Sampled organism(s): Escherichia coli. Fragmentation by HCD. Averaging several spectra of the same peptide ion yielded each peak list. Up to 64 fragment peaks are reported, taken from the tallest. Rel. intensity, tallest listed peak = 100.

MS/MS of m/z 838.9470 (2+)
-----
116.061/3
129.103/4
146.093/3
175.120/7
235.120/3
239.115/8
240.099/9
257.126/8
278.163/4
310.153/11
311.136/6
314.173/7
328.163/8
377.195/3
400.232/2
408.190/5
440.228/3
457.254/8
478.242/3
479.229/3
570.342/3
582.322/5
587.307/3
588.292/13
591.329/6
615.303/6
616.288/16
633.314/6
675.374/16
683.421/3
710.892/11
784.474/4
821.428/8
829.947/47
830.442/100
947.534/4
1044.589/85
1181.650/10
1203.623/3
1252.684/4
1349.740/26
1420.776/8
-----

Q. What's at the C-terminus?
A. Arginine, i.e. R.

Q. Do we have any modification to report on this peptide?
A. None.

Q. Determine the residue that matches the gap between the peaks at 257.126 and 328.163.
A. Gap of 71.037 observed, consistent with residue mass 71.037 for alanine (A).

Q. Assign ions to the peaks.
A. y1 = 175.120; y3 = 400.232; y4 = 457.254; y5 = 570.342; y6 = 683.421; y7 = 784.474; y8 = 947.534; y9 = 1044.589; y10 = 1181.650; y10++ = 591.329; y11 = 1252.684; y12 = 1349.740; y12++ = 675.374; y13 = 1420.776; y13++ = 710.892; b2 = 257.126; b3 = 328.163; b6 = 633.314; y4-NH3 = 440.228; y10-H2O++ = 582.322; b2-H2O = 239.115; b2-NH3 = 240.099; b3-H2O = 310.153; b3-NH3 = 311.136; b4-NH3 = 408.190; b5-H2O = 478.242; b5-NH3 = 479.229; b6-H2O = 615.303; b6-NH3 = 616.288; b11-NH3 = 1203.623; parent-H2O++ = 829.947; parent-NH3++ = 830.442; internal-HP = 235.120; internal-APAH = 377.195

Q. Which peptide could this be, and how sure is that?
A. QQAPAHPYTLLGPQR
ID confidence: almost certain
Runners-up: none

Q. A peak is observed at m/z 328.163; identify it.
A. m/z 328.163 is labelled b3, which refers to the first 3 residues (QQA), charge 1+.

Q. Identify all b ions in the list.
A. b2, b3 and b6.

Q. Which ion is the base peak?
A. m/z 830.442 is identified as parent-NH3++, representing the whole peptide after loss of ammonia.